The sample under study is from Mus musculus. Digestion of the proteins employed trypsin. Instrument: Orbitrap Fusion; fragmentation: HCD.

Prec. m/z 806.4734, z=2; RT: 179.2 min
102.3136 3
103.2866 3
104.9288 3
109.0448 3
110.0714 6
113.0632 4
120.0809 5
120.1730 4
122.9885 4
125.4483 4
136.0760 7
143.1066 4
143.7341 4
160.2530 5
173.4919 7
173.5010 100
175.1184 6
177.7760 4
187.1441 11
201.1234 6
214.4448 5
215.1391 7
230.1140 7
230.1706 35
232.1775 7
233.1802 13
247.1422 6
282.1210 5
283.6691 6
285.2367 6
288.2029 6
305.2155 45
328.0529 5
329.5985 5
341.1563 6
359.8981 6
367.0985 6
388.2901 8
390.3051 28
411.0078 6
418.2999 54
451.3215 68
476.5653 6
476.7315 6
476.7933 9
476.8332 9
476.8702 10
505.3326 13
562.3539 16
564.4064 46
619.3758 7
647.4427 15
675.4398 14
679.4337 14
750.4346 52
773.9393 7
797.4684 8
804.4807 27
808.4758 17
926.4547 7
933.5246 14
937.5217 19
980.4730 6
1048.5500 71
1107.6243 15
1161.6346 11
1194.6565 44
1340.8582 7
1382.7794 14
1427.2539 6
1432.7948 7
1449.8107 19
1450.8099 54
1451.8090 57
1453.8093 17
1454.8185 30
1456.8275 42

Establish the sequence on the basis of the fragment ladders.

The uncharged mass of the precursor at m/z 806.4734 (2+) is 1610.932 Da.

The y ladder begins at 19.018 (water plus a proton) and is read from the C-terminus:
y1 451.3215: +432.3037 = K(+304.21)
y2 564.4064: +113.0849 = L/I
y3 679.4337: +115.0273 = D
y4 808.4758: +129.0421 = E
y5 937.5217: +129.0459 = E
y7 1107.6243: +170.1026 = a gap, perhaps A + V, or G + L/I
y8 1194.6565: +87.0322 = S
Last y -> MH+ (whole peptide): 417.28 = L/I with the terminal +304.21

b ions in order from the N-terminus, measured from a proton (1.007):
b1 418.2999: +417.2926 = L/I with the terminal +304.21
b2 505.3326: +87.0327 = S
b3 562.3539: +57.0213 = G
b4 675.4398: +113.0859 = L/I
b5 804.4807: +129.0409 = E
b6 933.5246: +129.0439 = E
b7 1048.5500: +115.0254 = D
b8 1161.6346: +113.0846 = L/I
Remainder from the last b ion to MH+ minus water: 432.29 = K(+304.21)

The matched peptide is (tmtpro)-ISGLEEDLK(tmtpro), calculated mass 1610.938 Da. Note that the steps do not separate L from I.

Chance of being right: 99%
Ion assignments: 305.22 = cleaved tag, 390.31 = a1+, 418.30 = b1+, 451.32 = y1+, 505.33 = b2+, 562.35 = b3+, 564.41 = y2+, 647.44 = a4+, 675.44 = b4+, 679.43 = y3+, 797.47 = precursor-H2O++, 804.48 = b5+, 808.48 = y4+, 933.52 = b6+, 937.52 = y5+, 1048.55 = b7+, 1107.62 = y7+, 1161.63 = b8+, 1194.66 = y8+